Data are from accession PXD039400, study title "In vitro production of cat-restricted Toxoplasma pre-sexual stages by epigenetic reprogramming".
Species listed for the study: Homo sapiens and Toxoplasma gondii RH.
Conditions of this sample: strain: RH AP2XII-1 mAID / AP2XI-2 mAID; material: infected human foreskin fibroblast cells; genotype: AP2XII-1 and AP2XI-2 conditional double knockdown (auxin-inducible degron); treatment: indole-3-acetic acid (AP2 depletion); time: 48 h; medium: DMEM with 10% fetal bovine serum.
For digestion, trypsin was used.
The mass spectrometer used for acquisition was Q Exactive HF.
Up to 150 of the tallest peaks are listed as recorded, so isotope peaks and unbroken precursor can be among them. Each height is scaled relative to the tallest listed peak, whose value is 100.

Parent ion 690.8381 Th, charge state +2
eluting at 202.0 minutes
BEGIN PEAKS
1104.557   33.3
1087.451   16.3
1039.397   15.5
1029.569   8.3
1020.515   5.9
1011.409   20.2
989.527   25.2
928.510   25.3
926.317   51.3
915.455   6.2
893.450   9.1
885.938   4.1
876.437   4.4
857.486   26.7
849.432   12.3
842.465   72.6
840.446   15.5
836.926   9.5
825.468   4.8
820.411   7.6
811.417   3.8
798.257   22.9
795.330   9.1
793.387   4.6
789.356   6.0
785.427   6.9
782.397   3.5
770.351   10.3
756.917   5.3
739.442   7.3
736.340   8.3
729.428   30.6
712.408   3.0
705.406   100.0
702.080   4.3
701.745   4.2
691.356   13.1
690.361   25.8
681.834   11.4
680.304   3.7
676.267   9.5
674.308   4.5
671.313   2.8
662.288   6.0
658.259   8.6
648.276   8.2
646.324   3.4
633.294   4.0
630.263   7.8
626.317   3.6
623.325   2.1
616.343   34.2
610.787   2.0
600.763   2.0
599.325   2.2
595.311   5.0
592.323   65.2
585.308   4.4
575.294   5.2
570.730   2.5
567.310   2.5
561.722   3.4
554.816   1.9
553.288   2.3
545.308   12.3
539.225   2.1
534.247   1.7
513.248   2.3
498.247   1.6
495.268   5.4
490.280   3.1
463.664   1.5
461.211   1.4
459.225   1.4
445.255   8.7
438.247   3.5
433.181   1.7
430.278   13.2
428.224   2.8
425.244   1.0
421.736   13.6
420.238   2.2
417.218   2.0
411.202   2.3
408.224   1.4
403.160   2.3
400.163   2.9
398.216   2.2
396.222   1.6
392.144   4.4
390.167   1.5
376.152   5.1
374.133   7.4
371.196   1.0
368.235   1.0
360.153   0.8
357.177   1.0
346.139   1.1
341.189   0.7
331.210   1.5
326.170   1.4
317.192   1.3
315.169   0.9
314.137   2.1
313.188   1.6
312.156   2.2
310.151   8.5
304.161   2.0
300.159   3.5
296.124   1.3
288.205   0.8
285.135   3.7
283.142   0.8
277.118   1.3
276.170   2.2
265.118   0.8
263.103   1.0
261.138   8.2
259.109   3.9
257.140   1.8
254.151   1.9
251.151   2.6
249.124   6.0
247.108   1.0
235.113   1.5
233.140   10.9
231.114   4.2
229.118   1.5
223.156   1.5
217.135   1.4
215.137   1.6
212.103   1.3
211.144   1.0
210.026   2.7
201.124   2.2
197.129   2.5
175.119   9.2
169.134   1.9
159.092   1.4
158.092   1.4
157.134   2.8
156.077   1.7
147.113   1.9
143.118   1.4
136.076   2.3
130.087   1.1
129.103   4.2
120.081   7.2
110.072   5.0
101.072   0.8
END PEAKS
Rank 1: EFDFHLFNVGR (secure, 99%)
Formula: C65H89N17O17 | Bond coverage: 9 of 10 | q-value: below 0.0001 | From protein: Alpha-1,4 glucan phosphorylase (BN1205_094750, A0A125YFU7) | Protein positions: 300-310 | Species: Toxoplasma gondii | Neutral mass: 1379.662 Da
Assigned peaks:
| m/z | ion |
|---|---|
| 110.072 | H immonium |
| 120.081 | F immonium |
| 158.092 | y1-17 |
| 175.119 | y1 |
| 223.156 | internal HL-28 |
| 249.124 | a2 |
| 251.151 | internal HL |
| 257.140 | internal FH-28 |
| 259.109 | b2-18 |
| 263.103 | internal FD |
| 277.118 | b2 |
| 285.135 | internal FH |
| 331.210 | y3 |
| 374.133 | b3-18 |
| 392.144 | b3 |
| 398.216 | internal FHL |
| 400.163 | internal DFH |
| 421.736 | y7(2+) |
| 428.224 | y4-17 |
| 445.255 | y4 |
| 495.268 | y8(2+) |
| 513.248 | internal DFHL |
| 575.294 | y5-17 |
| 592.323 | y5 |
| 626.317 | y10(2+) |
| 648.276 | a5 |
| 658.259 | b5-18 |
| 676.267 | b5 |
| 681.834 | p-18(2+) |
| 705.406 | y6 |
| 789.356 | b6 |
| 842.465 | y7 |
| 989.527 | y8 |
| 1104.557 | y9 |